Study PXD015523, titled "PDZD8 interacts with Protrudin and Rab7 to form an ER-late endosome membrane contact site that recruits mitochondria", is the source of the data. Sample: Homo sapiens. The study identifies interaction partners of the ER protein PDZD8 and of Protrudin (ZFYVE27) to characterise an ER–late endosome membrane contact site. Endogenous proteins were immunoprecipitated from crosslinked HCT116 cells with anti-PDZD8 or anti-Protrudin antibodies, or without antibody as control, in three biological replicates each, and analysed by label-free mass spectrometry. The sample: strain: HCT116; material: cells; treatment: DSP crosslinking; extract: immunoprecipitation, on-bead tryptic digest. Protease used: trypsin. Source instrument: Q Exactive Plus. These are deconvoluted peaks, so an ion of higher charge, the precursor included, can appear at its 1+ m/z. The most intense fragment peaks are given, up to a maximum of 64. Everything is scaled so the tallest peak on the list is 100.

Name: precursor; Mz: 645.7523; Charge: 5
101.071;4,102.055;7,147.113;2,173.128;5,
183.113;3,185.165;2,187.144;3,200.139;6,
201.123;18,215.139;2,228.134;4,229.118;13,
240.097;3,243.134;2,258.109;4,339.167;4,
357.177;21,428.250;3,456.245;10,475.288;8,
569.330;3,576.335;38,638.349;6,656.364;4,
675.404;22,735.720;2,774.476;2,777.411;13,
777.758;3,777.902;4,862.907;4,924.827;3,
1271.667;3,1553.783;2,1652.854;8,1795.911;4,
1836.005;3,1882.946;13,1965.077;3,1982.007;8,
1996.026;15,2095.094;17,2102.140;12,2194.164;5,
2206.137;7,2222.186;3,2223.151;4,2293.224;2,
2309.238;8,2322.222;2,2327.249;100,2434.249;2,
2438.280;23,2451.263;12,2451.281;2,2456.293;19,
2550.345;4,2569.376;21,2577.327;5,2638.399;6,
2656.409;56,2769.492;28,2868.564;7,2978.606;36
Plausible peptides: {"VEQVLSLEPQHELKFRGPFTDVVTTNLK": "99%"}
Modifications: none; Theoretical neutral mass: 3223.7241 Da; Share of listed intensity explained: 78%; Cleavages seen: 14 of 27; Protein: Vesicle-associated membrane protein-associated protein B/C (VAPB, O95292); Residues: 4-31; Stretches of unproven order: V1-E2, P9-Q10, E12-D21, T25-L27
Fragment assignments: imm(Q) (101.071), imm(E) (102.055), y1 (147.113), int QV-CO (200.139), a2 (201.123), int LE-CO (215.139), int QV (228.134), b2 (229.118), int EQ-H2O (240.097), int LE (243.134), int EQ (258.109), b3-H2O (339.167), b3 (357.177), a4 (428.250), b4 (456.245), y4 (475.288), b5 (569.330), y5 (576.335), b6-H2O (638.349), b6 (656.364), y6 (675.404), y7 (774.476), y17 (1965.077), y18 (2102.140), y20-H2O (2309.238), y20 (2327.249), b21-NH3 (2434.249), y21-H2O (2438.280), b21 (2451.263), y21 (2456.293), b22 (2550.345), y22 (2569.376), y23-H2O (2638.399), y23 (2656.409), y24 (2769.492), y25 (2868.564), y26-H2O (2978.606)